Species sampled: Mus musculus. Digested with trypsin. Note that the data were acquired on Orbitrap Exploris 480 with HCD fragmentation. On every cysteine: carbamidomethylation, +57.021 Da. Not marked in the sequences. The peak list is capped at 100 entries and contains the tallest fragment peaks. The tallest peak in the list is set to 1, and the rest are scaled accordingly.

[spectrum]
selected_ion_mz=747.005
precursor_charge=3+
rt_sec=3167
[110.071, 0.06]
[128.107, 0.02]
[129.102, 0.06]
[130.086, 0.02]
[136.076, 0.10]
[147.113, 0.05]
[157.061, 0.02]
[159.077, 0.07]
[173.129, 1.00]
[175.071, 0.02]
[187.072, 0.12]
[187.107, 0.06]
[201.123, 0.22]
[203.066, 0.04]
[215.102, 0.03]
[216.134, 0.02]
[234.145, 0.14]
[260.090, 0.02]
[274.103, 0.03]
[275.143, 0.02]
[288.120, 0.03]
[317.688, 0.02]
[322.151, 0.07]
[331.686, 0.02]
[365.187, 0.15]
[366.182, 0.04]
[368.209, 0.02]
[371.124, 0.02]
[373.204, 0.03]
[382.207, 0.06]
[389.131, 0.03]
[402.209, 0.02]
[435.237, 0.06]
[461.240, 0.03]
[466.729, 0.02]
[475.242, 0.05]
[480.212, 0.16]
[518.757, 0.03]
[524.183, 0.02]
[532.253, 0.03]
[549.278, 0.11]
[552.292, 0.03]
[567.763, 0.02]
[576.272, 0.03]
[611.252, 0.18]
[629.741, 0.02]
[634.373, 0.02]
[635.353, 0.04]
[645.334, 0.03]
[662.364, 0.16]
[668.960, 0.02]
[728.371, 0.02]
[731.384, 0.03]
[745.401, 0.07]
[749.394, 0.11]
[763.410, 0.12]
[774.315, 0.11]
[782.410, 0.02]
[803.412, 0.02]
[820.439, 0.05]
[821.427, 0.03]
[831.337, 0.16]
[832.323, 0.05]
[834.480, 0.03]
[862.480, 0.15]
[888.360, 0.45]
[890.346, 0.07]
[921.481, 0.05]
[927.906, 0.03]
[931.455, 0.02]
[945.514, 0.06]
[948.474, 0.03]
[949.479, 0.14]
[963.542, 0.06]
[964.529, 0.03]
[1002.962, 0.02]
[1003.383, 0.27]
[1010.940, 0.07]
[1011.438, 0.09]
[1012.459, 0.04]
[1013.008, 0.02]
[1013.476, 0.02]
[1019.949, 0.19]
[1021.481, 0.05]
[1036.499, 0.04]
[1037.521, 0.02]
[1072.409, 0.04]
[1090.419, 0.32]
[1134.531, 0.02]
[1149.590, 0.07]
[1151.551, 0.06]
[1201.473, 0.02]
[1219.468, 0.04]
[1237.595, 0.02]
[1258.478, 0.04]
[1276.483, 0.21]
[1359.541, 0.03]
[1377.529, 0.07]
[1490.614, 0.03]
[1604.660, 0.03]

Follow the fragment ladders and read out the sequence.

Given a precursor m/z of 747.005 and a charge of 3+, the neutral mass equals 2237.993 Da.

The y-ion series, read from the C-terminus, with a start of 19.018 (water plus a proton):
y1 147.113: +128.095 = K
y2 234.145: +87.032 = S
y3 365.187: +131.042 = M
y4 480.212: +115.025 = D
y5 611.252: +131.040 = M
y6 774.315: +163.063 = Y
y7 831.337: +57.022 = G
y8 888.360: +57.023 = G
y9 1003.383: +115.023 = D
y10 1090.419: +87.036 = S
y11 1219.468: +129.049 = E
y12 1276.483: +57.015 = G
y13 1377.529: +101.046 = T
y14 1490.614: +113.085 = L/I
y15 1604.660: +114.046 = N
Final y -> MH+: 634.34 = an unassigned stretch

b ions: N-terminus first, starting mass one proton (1.007):
b2 201.123: +200.116 = a mass that would fit L/I + S, or T + V
b(n) 635.353: +434.230 = an unassigned stretch
b(n) 749.394: +114.041 = N
b(n) 862.480: +113.086 = L/I
b(n) 1149.590: +287.110 = a mass that would fit T + W

Together the steps give {200.116}{434.230}NLTGESDGGYMDMSK, with each open stretch written as its mass. L stands for leucine or isoleucine, which have the same mass.

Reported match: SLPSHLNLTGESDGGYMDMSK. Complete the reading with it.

SL weighs 200.116, for the gap of 200.116.
PSHL weighs 434.228, for the gap of 434.230.
Total: 2237.993 Da calculated, 2237.993 Da from the precursor.

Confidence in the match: firm, 99%
Annotated peaks:
110.071: immonium H
129.102: y1-H2O
130.086: y1-NH3
136.076: immonium Y
147.113: y1
159.077: internal TG
173.129: a2
175.071: internal SD-CO
187.072: internal GE
201.123: b2
203.066: internal SD
216.134: y2-H2O
234.145: y2
260.090: internal SDG
274.103: internal GES
288.120: internal TGE
322.151: internal PSH
365.187: y3
389.131: internal GESD
435.237: internal LPSH
480.212: y4
549.278: internal PSHLN
611.252: y5
629.741: y12-H2O 2+
635.353: b6
662.364: internal PSHLNL
731.384: b7-H2O
749.394: b7
774.315: y6
831.337: y7
834.480: a8
862.480: b8
888.360: y8
927.906: y17 2+
945.514: b9-H2O
1003.383: y9
1010.940: y19-H2O 2+
1011.438: y19-NH3 2+
1019.949: y19 2+
1072.409: y10-H2O
1090.419: y10
1149.590: b11
1219.468: y11
1258.478: y12-H2O
1276.483: y12
1377.529: y13
1490.614: y14
1604.660: y15